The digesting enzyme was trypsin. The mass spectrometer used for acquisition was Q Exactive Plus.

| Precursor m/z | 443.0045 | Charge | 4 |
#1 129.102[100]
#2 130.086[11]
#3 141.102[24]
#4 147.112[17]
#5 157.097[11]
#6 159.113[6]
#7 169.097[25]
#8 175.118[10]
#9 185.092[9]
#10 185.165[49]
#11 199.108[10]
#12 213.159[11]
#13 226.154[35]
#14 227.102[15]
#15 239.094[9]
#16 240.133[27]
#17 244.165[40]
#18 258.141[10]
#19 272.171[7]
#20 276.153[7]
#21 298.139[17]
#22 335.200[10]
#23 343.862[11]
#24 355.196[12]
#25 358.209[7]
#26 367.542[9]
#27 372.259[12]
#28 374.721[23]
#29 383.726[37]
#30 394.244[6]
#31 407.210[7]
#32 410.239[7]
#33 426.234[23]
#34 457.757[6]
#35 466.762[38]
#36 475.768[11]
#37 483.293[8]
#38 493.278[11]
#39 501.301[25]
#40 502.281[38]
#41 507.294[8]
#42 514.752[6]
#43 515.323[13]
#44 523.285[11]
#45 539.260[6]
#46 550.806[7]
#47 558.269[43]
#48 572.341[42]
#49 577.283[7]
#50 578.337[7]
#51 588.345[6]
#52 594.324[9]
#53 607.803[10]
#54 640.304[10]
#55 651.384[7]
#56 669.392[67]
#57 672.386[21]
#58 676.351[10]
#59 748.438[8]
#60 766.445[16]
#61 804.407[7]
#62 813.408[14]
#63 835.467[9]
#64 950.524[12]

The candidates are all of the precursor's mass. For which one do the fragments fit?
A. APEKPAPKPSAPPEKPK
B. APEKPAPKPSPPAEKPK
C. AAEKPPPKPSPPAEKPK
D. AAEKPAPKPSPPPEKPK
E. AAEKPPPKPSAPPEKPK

It's B: APEKPAPKPSPPAEKPK.

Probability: 99%
Marked peaks: y1-H2O+ at 129.102 | y1-NH3+ at 130.086 | a2+ at 141.102 | y1+ at 147.112 | int. PS-CO at 157.097 | b2+ at 169.097 | int. PS at 185.092 | int. PE-CO at 199.108 | y2-H2O+ at 226.154 | int. PE at 227.102 | y2+ at 244.165 | b3+ at 298.139 | y6++ at 335.200 | int. PEK at 355.196 | b11+++ at 367.542 | y3+ at 372.259 | y7-H2O++ at 374.721 | y7++ at 383.726 | int. KPAP at 394.244 | b8++ at 410.239 | b4+ at 426.234 | y9-H2O++ at 466.762 | y9++ at 475.768 | y4-H2O+ at 483.293 | b10-H2O++ at 493.278 | y4+ at 501.301 | b10++ at 502.281 | int. PKPSP at 507.294 | b5+ at 523.285 | b11++ at 550.806 | y5+ at 572.341 | y11++ at 588.345 | b6+ at 594.324 | y6-H2O+ at 651.384 | y6+ at 669.392 | y13++ at 672.386 | y7-H2O+ at 748.438 | y7+ at 766.445 | y8-H2O+ at 835.467 | y9+ at 950.524